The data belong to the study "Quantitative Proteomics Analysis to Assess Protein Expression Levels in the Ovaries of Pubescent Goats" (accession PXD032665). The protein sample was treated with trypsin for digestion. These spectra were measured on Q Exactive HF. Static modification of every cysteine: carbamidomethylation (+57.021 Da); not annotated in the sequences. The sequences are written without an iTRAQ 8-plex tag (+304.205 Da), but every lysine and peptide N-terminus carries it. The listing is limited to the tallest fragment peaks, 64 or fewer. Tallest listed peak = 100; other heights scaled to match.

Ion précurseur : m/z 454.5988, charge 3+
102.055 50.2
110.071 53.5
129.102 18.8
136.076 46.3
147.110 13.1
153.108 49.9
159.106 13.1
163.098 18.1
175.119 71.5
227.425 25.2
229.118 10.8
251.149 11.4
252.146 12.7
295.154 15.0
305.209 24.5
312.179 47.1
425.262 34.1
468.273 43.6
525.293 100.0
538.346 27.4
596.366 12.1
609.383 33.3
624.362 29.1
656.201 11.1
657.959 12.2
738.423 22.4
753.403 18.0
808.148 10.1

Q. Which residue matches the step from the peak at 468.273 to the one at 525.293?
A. With a residue mass of 57.021, glycine (G) matches the gap of 57.020.

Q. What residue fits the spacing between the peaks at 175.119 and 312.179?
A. The gap equals 137.060 and corresponds to histidine (H), which has a residue mass of 137.059.

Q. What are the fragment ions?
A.
- immonium E, 102.06
- immonium H, 110.07
- immonium Y, 136.08
- y1, 175.12
- int. VE, 229.12
- int. LH, 251.15
- y2-NH3, 295.15
- y2, 312.18
- y3, 425.26
- b1, 468.27
- b2, 525.29
- y4, 538.35
- a3, 596.37
- y5, 609.38
- b3, 624.36
- y6, 738.42
- b4, 753.40

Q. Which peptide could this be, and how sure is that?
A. YGVEALLHR
How sure: 99%